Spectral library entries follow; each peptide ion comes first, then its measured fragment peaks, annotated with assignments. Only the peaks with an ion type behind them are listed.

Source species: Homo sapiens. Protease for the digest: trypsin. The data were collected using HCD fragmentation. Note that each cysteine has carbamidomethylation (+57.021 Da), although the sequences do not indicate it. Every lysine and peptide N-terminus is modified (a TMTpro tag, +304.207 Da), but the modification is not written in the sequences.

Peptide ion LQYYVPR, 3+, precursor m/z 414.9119
112.087  2 "immonium R-17"
136.075  100 "immonium Y"
157.108  1 "y1-18"
158.092  4 "y1-17"
175.119  22 "y1"
235.144  6 "internal-YV-28"
254.161  2 "y2-18"
255.145  23 "y2-17"
263.139  1 "internal-YV"
272.172  32 "y2"
299.139  6 "internal-YY-28"
305.216  26 "cleaved tag"
327.133  5 "internal-YY"
354.213  2 "y3-17"
371.240  17 "y3"
390.305  16 "a1"
418.300  45 "b1"
518.365  4 "a2"
534.303  34 "y4"
546.358  26 "b2"
681.426  3 "a3"
692.396  3 "b3-17"
697.365  20 "y5"
709.420  5 "b3"
808.399  3 "y6-17"
Chance of being right: 0.99

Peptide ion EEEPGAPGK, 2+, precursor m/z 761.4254
226.118  5 "internal-PGA"
305.215  20 "cleaved tag"
406.263  6 "a1"
434.259  21 "b1"
451.322  15 "y1"
535.303  6 "a2"
563.300  22 "b2"
605.396  100 "y3"
664.350  19 "a3"
676.432  15 "y4"
692.343  59 "b3"
733.458  23 "y5"
830.506  53 "y6"
846.421  14 "b5"
889.461  16 "a6"
917.456  39 "b6"
1088.593  5 "y8"
Chance of being right: 0.99

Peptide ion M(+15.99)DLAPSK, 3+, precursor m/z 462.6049
157.097  9 "internal-PS-28"
185.092  6 "internal-PS"
305.215  16 "cleaved tag"
318.207  22 "y3^2+"
451.321  44 "y1"
452.252  16 "b1"
503.280  50 "b2-64"
520.343  5 "y2-18"
538.353  75 "y2"
567.278  100 "b2"
616.363  16 "b3-64"
635.406  44 "y3"
652.367  5 "a3"
680.362  22 "b3"
687.401  11 "b4-64"
693.406  4 "precursor^2+"
706.442  2 "y4"
723.403  3 "a4"
751.398  9 "b4"
Chance of being right: 0.99

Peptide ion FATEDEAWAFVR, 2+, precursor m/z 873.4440
112.087  7 "immonium R-17"
120.081  54 "immonium F"
158.092  12 "y1-17"
159.092  70 "immonium W"
175.119  84 "y1"
245.076  9 "internal-ED"
257.159  11 "y2-17"
258.122  9 "internal-AW"
274.186  11 "y2"
305.216  31 "cleaved tag"
404.227  10 "y3-17"
421.252  8 "y3"
424.290  20 "a1"
452.284  33 "b1"
492.292  14 "y4"
523.324  17 "b2"
624.364  9 "b3"
678.365  9 "y5"
749.409  49 "y6"
753.407  10 "b4"
868.437  30 "b5"
878.451  100 "y7"
993.477  24 "y8"
997.482  18 "b6"
1068.516  47 "b7"
1122.516  10 "y9"
1223.571  12 "y10"
1294.603  30 "y11"
1325.618  7 "b9"
Chance of being right: 0.99

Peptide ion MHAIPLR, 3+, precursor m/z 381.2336
110.071  100 "immonium H"
112.087  1 "immonium R-17"
158.092  4 "y1-17"
175.119  31 "y1"
181.108  1 "internal-HA-28"
183.149  9 "internal-IP-28"
193.132  3 "y3^2+"
209.103  4 "internal-HA"
211.144  6 "internal-IP"
271.176  5 "y2-17"
287.161  45 "b2^2+"
288.203  3 "y2"
305.215  8 "cleaved tag"
322.187  1 "internal-HAI"
322.679  8 "b3^2+"
353.721  3 "y6^2+"
367.245  3 "y3-18"
368.228  15 "y3-17"
385.255  41 "y3"
408.261  14 "a1"
436.255  68 "b1"
481.311  1 "y4-17"
498.339  14 "y4"
545.319  3 "a2"
569.375  22 "y5"
573.313  13 "b2"
616.356  2 "a3"
644.350  5 "b3"
706.433  5 "y6"
Chance of being right: 0.99